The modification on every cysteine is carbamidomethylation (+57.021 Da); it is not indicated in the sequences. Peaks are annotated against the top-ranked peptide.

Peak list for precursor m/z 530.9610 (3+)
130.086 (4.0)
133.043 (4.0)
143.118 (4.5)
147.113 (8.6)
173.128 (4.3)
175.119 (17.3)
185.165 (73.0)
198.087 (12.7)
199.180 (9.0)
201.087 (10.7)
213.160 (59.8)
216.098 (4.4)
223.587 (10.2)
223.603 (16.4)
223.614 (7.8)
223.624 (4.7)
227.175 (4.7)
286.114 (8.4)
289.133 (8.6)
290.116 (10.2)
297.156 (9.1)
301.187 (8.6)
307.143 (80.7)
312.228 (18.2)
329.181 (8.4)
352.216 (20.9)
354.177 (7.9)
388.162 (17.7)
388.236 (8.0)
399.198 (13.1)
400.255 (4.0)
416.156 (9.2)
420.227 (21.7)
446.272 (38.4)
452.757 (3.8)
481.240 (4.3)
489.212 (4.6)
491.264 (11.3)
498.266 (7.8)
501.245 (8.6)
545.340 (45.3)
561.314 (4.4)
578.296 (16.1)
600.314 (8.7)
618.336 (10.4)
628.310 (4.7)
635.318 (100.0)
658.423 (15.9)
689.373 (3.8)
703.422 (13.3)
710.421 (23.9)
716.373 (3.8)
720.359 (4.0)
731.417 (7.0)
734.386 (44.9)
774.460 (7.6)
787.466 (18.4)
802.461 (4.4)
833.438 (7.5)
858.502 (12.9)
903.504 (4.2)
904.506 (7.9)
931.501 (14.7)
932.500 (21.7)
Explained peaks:
147.11: y(1) +K
307.14: y(2) +C
420.23: y(3) +I
491.26: y(4) +A
578.30: y(5) +S
635.32: y(6) +G
734.39: y(7) +V
213.16: b(2) +IV
312.23: b(3) +V
710.42: b(8)
130.09: y(1)-17
289.13: y(2)-18
290.12: y(2)-17
716.37: y(7)-18
185.17: a(2)
198.09: int(GSA-18)
216.10: int(GSA)
286.11: int(GGNG)
329.18: int(GSAI)
133.04: immonium C(cam)
Call: IVVLGGNGFVGSAICK (99%)
Modifications: only the fixed ones; Chemical formula: C71H119N19O20S; Mass error: +0.8 ppm; Matched intensity: 53%; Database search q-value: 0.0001; Taxon: Cajanus cajan; Measured neutral mass: 1589.861 Da; Stretches of unproven order: I1-V2, L4-G8

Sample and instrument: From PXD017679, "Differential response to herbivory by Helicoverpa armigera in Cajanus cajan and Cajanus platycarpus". The origin of the sample is Cajanus cajan. Recorded for this sample: material: leaf. Proteolysis: trypsin. Which instrument? Q Exactive HF.